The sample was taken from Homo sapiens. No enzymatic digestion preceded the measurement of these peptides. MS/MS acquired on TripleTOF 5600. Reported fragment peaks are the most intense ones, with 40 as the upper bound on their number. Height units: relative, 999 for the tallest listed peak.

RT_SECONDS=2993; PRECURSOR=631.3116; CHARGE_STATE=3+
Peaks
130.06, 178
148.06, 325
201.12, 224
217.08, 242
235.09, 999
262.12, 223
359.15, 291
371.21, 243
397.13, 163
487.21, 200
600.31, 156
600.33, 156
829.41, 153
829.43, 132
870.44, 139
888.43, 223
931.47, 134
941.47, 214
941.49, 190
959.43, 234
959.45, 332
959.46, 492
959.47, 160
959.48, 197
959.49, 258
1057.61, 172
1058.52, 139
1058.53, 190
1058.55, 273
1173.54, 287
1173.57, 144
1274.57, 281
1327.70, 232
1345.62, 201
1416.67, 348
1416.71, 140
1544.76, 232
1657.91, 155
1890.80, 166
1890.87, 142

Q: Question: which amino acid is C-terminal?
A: It is glutamate (E).

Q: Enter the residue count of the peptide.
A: Residue count: 17.

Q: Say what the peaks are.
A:
148.06	y1
201.12	internal IS
217.08	a2
235.09	y2
359.15	internal DTAA
600.31	y6-H2O
829.41	b15(2+)
870.44	b7-H2O
888.43	b7
931.47	a8
941.47	b8-H2O
959.46	b8
1058.52	b9
1173.57	b10
1274.57	b11
1345.62	b12
1416.67	b13
1544.76	b14

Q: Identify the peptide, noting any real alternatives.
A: {"EDLRSWTAVDTAAQISE": 0.99}

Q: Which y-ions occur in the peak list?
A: y1 and y2.

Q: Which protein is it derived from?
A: HLA class I histocompatibility antigen, alpha chain E (HLA-E, P13747), residues 149 to 165.

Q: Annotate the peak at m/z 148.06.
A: The signal at m/z 148.06 is annotated y1: the last residue (E), charge 1+.

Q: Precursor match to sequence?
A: The calculated value is m/z 631.3059, and the resulting error is +9.0 ppm.